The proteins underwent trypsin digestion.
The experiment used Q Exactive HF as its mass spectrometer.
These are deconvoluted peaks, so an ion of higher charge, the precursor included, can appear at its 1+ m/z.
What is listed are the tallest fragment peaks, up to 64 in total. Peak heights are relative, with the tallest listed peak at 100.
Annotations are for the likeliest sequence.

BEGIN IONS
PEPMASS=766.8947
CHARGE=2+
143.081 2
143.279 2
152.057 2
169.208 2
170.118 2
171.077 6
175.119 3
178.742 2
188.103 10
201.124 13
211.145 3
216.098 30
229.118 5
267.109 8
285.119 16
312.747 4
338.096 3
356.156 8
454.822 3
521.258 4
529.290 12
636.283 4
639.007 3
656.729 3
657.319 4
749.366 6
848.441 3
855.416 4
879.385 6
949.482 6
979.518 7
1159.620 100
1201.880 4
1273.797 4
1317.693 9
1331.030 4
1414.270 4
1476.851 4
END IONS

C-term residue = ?
K, lysine.

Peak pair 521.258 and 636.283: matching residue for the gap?
The peaks are 115.025 apart, matching aspartate (D) with residue mass 115.027.

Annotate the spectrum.
mz,ion
188.103,a(2)+
201.124,TV internal
211.145,PL internal
216.098,b(2)+
229.118,LD internal
285.119,b(3)-H2O+
356.156,b(4)-H2O+
521.258,y(5)+
636.283,y(6)+
749.366,y(7)+
848.441,y(8)+
949.482,y(9)+
1159.620,y(11)+
1317.693,y(13)+

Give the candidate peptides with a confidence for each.
NTSAPLTVLDATSDK
ID confidence: 99%

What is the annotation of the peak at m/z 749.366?
The identity of the m/z 749.366 peak is y(7)+: the last 7 residues (LDATSDK), charge 1+.

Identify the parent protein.
Glutamine and serine-rich protein 1 (Qser1, A0A338P6K9), residues 1297 to 1311.

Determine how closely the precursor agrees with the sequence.
Using the theoretical m/z of 766.8938, one obtains an error of +1.2 ppm.

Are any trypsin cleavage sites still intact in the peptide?
None were missed.